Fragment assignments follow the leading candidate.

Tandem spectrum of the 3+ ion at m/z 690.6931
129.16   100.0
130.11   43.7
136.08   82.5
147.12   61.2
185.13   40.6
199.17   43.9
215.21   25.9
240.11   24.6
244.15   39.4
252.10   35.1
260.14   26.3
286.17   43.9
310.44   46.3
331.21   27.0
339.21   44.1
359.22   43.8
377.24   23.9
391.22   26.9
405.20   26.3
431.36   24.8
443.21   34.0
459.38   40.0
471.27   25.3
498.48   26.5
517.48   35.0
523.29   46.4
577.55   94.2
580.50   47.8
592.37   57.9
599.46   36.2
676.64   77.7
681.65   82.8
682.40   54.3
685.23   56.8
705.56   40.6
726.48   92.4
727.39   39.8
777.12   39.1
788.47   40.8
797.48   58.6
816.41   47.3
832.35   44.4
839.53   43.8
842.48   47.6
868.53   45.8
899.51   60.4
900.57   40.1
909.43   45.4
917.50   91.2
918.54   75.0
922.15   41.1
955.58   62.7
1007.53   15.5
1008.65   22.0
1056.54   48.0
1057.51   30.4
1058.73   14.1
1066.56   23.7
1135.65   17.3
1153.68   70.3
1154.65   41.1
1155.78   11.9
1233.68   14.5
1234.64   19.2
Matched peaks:
- 129.16: y1-H2O
- 577.55: y12^2
- 726.48: y7
- 917.50: b9
- 1153.68: y12
- 955.58: y10
- 147.12: y1
- 899.51: b9-H2O
- 797.48: y8
- 1056.54: y11
- 816.41: b8
- 523.29: b5
- 868.53: y9
- 339.21: b3
- 359.22: b7^2
- 1154.65: y12 iso1
- 900.57: b9-H2O iso1
- 459.38: b9^2
- 727.39: y7 iso1
- 244.15: y2
- 252.10: b2
- 1057.51: y11 iso1
- 331.21: y3
- 1135.65: y12-H2O
First choice: NHSPSPPVTPTSAAPNLASPK - high, 99%
Modified residues: none | Molecular formula: C90H144N26O30 | Mass error: +1.6 ppm | Explained intensity: 45% | Species: Mus musculus | Residues whose order the peaks leave open: N1-H2, P4-S5, P15-A18

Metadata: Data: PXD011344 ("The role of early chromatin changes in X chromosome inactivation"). Source organism: Mus musculus. The sample: strain: TX1072 female embryonic stem cell line or derived clone; material: embryonic stem cell nuclear extract; extract: anti-FLAG immunoprecipitation, on-bead digest. Proteins were digested with trypsin. Instrument used: Orbitrap Fusion. Fragmentation used: HCD. Fragment tolerance: 0.5 m/z.